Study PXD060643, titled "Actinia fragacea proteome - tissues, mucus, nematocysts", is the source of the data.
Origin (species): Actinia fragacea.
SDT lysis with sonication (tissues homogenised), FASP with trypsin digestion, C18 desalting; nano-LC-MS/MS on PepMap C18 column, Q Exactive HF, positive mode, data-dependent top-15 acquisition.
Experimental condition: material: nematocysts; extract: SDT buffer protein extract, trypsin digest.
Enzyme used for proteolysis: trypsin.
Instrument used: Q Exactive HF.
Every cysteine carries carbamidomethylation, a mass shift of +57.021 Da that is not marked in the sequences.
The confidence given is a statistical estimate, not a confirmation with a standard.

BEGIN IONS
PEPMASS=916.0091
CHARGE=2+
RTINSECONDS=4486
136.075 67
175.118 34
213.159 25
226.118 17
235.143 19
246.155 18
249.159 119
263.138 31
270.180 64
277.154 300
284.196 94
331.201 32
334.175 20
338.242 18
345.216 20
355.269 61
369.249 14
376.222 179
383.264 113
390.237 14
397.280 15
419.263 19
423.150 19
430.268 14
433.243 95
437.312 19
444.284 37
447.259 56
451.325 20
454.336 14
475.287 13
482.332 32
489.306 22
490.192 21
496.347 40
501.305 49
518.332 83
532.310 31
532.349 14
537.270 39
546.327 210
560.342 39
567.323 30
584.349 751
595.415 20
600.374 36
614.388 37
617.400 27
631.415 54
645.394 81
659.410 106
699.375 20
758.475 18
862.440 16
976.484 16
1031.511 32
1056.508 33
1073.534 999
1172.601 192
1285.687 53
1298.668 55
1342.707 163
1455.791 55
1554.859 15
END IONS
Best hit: IYVLGLVPNYDPQIAR
Confidence: 0.99
Also possible: none found
PTMs: none; Molecular formula: C86H135N21O23; Share of listed intensity explained: 82%; Backbone bonds with an ion: 12 of 15; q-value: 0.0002; Stretches of unproven order: I1-Y2, P12-I14
Matched peaks: 136.075 Y immonium; 175.118 y1; 213.159 int(VL); 226.118 int(PQ); 235.143 int(YV-CO); 246.155 y2; 249.159 a2; 263.138 int(YV); 270.180 int(VLG); 277.154 b2; 284.196 int(LGL); 376.222 b3; 383.264 int(VLGL); 433.243 int(YVLG); 489.306 b4; 490.192 int(PNYD); 518.332 a5; 537.270 y9(2+); 546.327 b5; 567.323 y5-NH3; 584.349 y5; 631.415 a6; 659.410 b6; 699.375 y6; 758.475 b7; 862.440 y7; 976.484 y8; 1056.508 y9-NH3; 1073.534 y9; 1172.601 y10; 1285.687 y11; 1342.707 y12; 1455.791 y13; 1554.859 y14